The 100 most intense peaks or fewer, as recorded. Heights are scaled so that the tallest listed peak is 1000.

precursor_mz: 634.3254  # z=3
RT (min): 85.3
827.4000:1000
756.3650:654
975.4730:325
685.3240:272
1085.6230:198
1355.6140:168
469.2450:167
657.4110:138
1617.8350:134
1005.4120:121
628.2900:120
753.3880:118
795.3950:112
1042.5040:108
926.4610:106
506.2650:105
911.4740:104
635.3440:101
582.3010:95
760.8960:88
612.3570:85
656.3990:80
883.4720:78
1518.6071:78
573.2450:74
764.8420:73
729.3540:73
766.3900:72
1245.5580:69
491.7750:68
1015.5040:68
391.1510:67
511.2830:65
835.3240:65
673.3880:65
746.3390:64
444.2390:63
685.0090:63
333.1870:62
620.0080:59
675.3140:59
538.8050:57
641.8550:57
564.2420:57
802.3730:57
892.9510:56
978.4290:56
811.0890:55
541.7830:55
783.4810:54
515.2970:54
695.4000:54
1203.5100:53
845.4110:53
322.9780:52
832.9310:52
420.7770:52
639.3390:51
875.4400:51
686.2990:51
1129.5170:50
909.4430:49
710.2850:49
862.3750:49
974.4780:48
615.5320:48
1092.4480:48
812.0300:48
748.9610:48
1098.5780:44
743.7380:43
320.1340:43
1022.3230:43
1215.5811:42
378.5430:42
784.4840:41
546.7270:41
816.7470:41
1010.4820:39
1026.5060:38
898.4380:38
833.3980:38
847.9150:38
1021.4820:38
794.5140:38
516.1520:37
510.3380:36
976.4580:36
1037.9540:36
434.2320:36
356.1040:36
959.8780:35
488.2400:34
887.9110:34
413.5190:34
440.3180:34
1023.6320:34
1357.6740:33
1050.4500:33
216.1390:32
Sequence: TDKVVIGM[Oxidation]DVAASEFFR
Chance of being right: 0.80
Competing matches: anything else (confidence 0.20)
Observed mass: 1899.954 Da
Annotated peaks:
469.2450,y(3)
685.3240,y(5)
756.3650,y(6)
827.4000,y(7)
926.4610,y(8)
1245.5580,y(11)
729.3540,y(13)++
444.2390,b(4)
656.3990,b(6)
975.4730,b(9)
488.2400,b(9)++
909.4430,y(8)-NH3
695.4000,b(7)-H2O
911.4740,b(9)-CH4SO
440.3180,KVVI internal

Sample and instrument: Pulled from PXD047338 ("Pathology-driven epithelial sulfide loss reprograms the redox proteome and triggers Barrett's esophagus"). The sample was prepared from Homo sapiens. Experimental condition: material: esophageal biopsy. Peptides were produced with trypsin as the protease. Run on timsTOF Pro 2.